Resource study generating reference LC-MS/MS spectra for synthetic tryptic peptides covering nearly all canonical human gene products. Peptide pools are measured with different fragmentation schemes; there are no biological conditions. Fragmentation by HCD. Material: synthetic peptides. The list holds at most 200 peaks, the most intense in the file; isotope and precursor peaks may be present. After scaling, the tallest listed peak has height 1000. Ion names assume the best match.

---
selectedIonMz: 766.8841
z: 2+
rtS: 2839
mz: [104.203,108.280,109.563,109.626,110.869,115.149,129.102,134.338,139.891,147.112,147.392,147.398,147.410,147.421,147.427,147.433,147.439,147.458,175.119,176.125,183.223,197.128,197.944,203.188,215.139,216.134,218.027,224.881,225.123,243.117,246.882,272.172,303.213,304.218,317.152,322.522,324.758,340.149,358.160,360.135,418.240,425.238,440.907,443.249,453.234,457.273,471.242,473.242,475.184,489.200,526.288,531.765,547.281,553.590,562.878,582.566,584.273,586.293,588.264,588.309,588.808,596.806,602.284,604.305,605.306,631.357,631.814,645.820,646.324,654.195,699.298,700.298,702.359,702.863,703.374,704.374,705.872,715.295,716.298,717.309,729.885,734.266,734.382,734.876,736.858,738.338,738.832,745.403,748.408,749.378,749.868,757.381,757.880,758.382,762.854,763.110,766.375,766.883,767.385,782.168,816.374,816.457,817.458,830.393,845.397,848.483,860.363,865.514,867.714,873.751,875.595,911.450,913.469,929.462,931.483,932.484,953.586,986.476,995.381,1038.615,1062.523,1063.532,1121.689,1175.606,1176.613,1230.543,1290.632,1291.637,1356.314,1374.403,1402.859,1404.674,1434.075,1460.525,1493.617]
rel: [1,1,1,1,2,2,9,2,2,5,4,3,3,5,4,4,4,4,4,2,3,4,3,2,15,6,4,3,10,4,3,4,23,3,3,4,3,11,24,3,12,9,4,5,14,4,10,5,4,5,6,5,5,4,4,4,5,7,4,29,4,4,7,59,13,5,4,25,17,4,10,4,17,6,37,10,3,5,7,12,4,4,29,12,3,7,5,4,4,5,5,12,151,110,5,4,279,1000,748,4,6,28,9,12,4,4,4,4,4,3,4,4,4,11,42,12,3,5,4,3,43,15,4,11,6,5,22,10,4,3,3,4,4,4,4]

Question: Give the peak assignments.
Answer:
147.112,y1
303.213,y2
418.240,y3
547.281,y4
604.305,y5
703.374,y6
816.457,y7
931.483,y8
1062.523,y9
531.765,y9^2
1175.606,y10
588.309,y10^2
1290.632,y11
645.820,y11^2
702.359,y12^2
358.160,b3
471.242,b4
602.284,b5
717.309,b6
830.393,b7
929.462,b8
986.476,b9
1230.543,b11
129.102,y1-H2O
586.293,y5-H2O
913.469,y8-H2O
225.123,b2-H2O
340.149,b3-H2O
453.234,b4-H2O
584.273,b5-H2O
699.298,b6-H2O
911.450,b8-H2O
215.139,a2
443.249,a4
757.880,prec-H2O^2
766.883,prec^2
473.242,LDLM internal
475.184,DLMD internal
304.218,y2 iso1
588.808,y10^2 iso1
605.306,y5 iso1
646.324,y11^2 iso1
700.298,b6-H2O iso1
702.863,y12^2 iso1
704.374,y6 iso1
758.382,prec-H2O^2 iso1
767.385,prec^2 iso1
817.458,y7 iso1
932.484,y8 iso1
1063.532,y9 iso1
1176.613,y10 iso1
1291.637,y11 iso1

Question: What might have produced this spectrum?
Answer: ELDLMDLVGEDRK
Estimated confidence: near certain, 99%

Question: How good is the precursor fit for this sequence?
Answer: Referenced to the computed m/z of 766.8849, the error is -1.0 ppm.

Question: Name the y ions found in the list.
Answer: y1, y2, y3, y4, y5, y6, y7, y8, y9, y10, y11 and y12.

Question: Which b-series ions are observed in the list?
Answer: b3, b4, b5, b6, b7, b8, b9 and b11.